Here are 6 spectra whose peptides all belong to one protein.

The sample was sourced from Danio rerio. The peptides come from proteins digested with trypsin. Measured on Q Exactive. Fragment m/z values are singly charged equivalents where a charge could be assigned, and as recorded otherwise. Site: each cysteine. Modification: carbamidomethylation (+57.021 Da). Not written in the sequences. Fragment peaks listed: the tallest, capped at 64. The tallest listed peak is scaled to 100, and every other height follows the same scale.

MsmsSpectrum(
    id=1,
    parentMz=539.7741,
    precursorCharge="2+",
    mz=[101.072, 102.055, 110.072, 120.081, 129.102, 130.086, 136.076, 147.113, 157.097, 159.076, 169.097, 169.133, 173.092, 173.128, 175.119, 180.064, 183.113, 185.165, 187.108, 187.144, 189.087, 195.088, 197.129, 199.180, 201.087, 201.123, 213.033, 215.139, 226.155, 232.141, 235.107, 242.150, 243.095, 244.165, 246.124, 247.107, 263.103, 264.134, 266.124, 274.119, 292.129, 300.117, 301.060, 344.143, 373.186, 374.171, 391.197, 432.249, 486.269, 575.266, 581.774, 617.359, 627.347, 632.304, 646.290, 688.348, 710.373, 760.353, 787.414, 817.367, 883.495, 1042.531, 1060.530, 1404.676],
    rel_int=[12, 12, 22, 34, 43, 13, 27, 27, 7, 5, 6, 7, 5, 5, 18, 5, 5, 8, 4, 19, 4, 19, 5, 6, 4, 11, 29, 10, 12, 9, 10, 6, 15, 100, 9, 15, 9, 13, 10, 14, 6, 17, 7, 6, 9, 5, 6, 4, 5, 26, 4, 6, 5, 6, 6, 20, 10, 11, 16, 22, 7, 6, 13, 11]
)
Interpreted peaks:
- 147.11: y1 +K
- 244.17: y2 +P
- 575.27: y5 +SED
- 688.35: y6 +I
- 787.41: y7 +V
- 292.13: b2 +QY
- 391.20: b3 +V
- 129.10: y1-H2O
- 130.09: y1-NH3
- 226.16: y2-H2O
- 274.12: b2-H2O
- 373.19: b3-H2O
- 374.17: b3-NH3
- 486.27: b4-H2O
- 817.37: b7-H2O
- 101.07: a1
- 264.13: a2
- 102.06: E immonium
- 136.08: Y immonium
Proposed peptide: QYVISEDPK 99%

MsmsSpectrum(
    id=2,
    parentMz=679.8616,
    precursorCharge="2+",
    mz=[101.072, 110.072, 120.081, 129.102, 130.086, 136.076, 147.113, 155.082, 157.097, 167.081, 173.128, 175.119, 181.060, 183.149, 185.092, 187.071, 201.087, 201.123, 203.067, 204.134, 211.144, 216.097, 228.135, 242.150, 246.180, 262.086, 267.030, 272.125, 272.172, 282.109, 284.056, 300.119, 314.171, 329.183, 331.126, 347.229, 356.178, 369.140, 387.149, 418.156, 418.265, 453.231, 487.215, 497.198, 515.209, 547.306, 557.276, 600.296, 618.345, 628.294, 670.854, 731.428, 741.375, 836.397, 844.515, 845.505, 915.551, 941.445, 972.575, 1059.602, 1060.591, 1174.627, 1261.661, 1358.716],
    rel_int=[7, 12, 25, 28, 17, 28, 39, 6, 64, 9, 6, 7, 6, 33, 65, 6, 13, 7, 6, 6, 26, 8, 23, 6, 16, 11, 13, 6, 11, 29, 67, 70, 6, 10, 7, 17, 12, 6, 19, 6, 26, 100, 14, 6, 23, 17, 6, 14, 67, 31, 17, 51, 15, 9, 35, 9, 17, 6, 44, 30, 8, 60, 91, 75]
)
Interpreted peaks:
- 147.11: y1 +K
- 246.18: y2 +V
- 347.23: y3 +T
- 418.27: y4 +A
- 547.31: y5 +E
- 618.35: y6 +A
- 731.43: y7 +I
- 844.52: y8 +L
- 915.55: y9 +A
- 972.58: y10 +G
- 1059.60: y11 +S
- 1174.63: y12 +D
- 1261.66: y13 +S
- 185.09: b2 +PS
- 300.12: b3 +D
- 387.15: b4 +S
- 515.21: b6 +GA
- 628.29: b7 +L
- 741.38: b8 +I
- 941.45: b10 +AE
- 129.10: y1-H2O
- 130.09: y1-NH3
- 167.08: b2-H2O
- 282.11: b3-H2O
- 369.14: b4-H2O
- 497.20: b6-H2O
- 157.10: a2
- 272.13: a3
- 487.22: a6
- 600.30: a7
- 670.85: prec-H2O++
- 1358.72: prec
- 173.13: internal TV-CO
- 201.09: internal AE
- 201.12: internal TV
- 203.07: internal SD
- 216.10: internal SGA
- 242.15: internal GAL
- 314.17: internal IAE
- 329.18: internal SGAL
- 331.13: internal DSGA
Proposed peptide: PSDSGALIAEATVK 99%

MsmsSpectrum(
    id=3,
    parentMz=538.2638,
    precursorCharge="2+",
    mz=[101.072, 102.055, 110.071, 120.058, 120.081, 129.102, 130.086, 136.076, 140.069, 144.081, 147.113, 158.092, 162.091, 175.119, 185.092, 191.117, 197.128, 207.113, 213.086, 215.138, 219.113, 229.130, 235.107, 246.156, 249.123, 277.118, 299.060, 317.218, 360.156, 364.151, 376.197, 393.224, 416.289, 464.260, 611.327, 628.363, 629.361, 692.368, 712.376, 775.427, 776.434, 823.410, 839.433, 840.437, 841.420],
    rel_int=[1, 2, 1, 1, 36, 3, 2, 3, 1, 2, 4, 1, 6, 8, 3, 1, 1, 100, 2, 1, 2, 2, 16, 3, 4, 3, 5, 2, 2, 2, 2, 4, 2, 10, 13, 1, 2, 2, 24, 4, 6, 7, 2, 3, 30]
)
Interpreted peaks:
- 175.12: y1 +R
- 246.16: y2 +A
- 393.22: y3 +F
- 464.26: y4 +A
- 611.33: y5 +F
- 712.38: y6 +T
- 841.42: y7 +E
- 235.11: b2 +SF
- 364.15: b3 +E
- 158.09: y1-NH3
- 229.13: y2-NH3
- 376.20: y3-NH3
- 823.41: y7-H2O
- 207.11: a2
- 191.12: internal FA-CO
- 219.11: internal FA
- 249.12: internal TF
- 277.12: internal FE
- 102.06: E immonium
- 120.08: F immonium
Proposed peptide: SFETFAFAR 99%

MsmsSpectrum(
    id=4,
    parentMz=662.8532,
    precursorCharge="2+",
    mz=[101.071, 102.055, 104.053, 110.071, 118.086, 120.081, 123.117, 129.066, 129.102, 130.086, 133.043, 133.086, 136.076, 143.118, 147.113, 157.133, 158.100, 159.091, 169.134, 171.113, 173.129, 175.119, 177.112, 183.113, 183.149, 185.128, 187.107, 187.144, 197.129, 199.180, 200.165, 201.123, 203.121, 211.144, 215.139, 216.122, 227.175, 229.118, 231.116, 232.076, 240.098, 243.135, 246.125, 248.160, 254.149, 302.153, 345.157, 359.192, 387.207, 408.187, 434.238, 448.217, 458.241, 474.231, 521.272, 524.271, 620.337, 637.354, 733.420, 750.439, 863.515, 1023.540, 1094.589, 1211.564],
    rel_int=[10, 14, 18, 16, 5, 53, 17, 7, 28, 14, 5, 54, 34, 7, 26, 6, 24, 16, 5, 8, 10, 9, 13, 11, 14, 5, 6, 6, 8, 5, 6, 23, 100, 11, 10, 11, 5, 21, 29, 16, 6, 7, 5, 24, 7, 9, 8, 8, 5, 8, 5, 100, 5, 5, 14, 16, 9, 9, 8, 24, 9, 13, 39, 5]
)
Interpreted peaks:
- 147.11: y1 +K
- 248.16: y2 +T
- 524.27: y4 +FE
- 637.35: y5 +L
- 750.44: y6 +L
- 863.52: y7 +I
- 1094.59: y9 +AC
- 231.12: b2 +MV
- 302.15: b3 +A
- 129.10: y1-H2O
- 130.09: y1-NH3
- 359.19: y3-H2O
- 203.12: a2
- 345.16: internal ACI
- 387.21: internal CIL
- 458.24: internal ACIL
- 102.06: E immonium
- 104.05: M immonium
- 120.08: F immonium
- 133.04: C(cam) immonium
Proposed peptide: MVACILLFETK 99%

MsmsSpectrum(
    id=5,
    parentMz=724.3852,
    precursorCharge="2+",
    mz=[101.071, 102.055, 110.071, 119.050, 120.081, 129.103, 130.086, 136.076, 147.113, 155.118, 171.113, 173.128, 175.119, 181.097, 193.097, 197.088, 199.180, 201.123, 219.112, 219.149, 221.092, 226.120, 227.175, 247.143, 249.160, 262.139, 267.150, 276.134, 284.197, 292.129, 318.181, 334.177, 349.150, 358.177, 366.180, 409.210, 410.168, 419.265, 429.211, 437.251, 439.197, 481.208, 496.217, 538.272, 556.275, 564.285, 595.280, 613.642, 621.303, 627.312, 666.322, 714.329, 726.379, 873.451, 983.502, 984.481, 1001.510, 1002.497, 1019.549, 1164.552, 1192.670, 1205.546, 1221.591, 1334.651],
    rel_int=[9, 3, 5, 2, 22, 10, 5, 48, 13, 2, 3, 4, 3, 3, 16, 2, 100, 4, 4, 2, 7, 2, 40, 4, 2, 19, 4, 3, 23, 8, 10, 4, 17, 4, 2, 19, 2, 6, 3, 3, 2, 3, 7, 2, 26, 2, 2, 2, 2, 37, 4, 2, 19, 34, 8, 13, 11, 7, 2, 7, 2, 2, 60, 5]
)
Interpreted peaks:
- 147.11: y1 +K
- 262.14: y2 +D
- 409.21: y3 +F
- 556.28: y4 +F
- 627.31: y5 +A
- 726.38: y6 +V
- 873.45: y7 +F
- 1001.51: y8 +Q
- 1221.59: y10 +GY
- 227.18: b2 +LL
- 284.20: b3 +G
- 129.10: y1-H2O
- 130.09: y1-NH3
- 983.50: y8-H2O
- 984.48: y8-NH3
- 199.18: a2
- 171.11: internal LG
- 193.10: internal GY-CO
- 219.11: internal AF
- 219.15: internal FV-CO
- 221.09: internal GY
- 247.14: internal FV
- 276.13: internal QF
- 292.13: internal YQ
- 318.18: internal FVA
- 334.18: internal LGY
- 349.15: internal GYQ
- 366.18: internal AFF
- 410.17: internal FFD
- 439.20: internal YQF
- 481.21: internal AFFD
- 496.22: internal GYQF
- 101.07: Q immonium
- 120.08: F immonium
- 136.08: Y immonium
Proposed peptide: LLGYQFVAFFDK 99%

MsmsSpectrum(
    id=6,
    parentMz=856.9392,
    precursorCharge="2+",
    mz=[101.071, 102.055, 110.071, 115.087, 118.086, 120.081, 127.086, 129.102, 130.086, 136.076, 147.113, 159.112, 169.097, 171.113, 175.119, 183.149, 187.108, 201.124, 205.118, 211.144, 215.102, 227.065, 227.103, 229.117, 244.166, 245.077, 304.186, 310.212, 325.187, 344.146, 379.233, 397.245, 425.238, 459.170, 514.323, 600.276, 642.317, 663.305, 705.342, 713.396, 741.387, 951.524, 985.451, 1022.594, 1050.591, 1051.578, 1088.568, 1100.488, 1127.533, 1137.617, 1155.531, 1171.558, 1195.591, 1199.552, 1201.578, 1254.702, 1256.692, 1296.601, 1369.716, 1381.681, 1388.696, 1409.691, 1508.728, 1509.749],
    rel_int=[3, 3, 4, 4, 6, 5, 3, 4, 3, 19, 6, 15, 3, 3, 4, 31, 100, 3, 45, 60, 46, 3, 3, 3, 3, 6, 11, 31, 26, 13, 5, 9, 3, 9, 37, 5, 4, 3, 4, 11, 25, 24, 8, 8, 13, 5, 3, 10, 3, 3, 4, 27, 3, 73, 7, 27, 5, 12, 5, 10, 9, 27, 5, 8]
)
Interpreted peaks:
- 118.09: y1 +V
- 205.12: y2 +S
- 304.19: y3 +V
- 514.32: y5 +PL
- 1254.70: y12
- 1369.72: y13 +D
- 215.10: b2 +DV
- 344.15: b3 +E
- 459.17: b4 +D
- 1100.49: b10
- 1199.55: b11 +V
- 600.28: b11++
- 1296.60: b12 +P
- 1409.69: b13 +L
- 705.34: b13++
- 741.39: y14-NH3++
- 187.11: a2
- 1171.56: a11
- 183.15: internal PL-CO
- 201.12: internal TV
- 211.14: internal PL
- 227.07: internal ED-H2O
- 229.12: internal VE
- 245.08: internal ED
- 310.21: internal VPL
- 397.25: internal PLVS
- 642.32: internal PSAERT
- 102.06: E immonium
Proposed peptide: DVEDPSAERTVPLVSV 99%

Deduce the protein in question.
Vitellogenin 2 (vtg2, Q1MTC4).